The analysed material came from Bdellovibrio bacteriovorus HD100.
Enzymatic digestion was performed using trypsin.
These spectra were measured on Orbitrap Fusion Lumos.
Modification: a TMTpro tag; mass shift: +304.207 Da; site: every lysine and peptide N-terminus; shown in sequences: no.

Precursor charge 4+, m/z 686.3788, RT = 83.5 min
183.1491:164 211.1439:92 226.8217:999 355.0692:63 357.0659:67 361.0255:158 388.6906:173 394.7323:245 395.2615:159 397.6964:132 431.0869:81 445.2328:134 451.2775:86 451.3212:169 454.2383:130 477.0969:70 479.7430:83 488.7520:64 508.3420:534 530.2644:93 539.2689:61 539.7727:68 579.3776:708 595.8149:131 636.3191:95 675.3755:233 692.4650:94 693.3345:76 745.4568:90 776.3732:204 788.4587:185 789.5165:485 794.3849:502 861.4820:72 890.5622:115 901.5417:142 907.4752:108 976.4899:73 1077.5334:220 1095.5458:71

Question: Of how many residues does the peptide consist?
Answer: It has 21 residues.

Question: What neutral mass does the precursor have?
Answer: It comes to 2741.486 Da, via (m/z − 1.00728) × 4.

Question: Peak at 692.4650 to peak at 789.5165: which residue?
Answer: Here the gap is 97.0515, a match for proline (P) with its residue mass of 97.0528.

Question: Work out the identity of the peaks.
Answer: 451.32 y1 +K; 508.34 y2 +G; 579.38 y3 +A; 692.47 y4 +I; 789.52 y5 +P; 395.26 y5++; 890.56 y6 +T; 636.32 b3 +DSE; 693.33 b4 +G; 794.38 b5 +T; 907.48 b6 +I; 1095.55 b8 +ST; 776.37 b5-H2O; 976.49 b7-H2O; 1077.53 b8-H2O; 183.15 int(PI-CO); 211.14 int(PI)

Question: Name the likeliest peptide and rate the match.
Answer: DSEGTISTILTESDVTPIAGK (0.99)

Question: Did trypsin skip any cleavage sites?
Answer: The peptide contains none.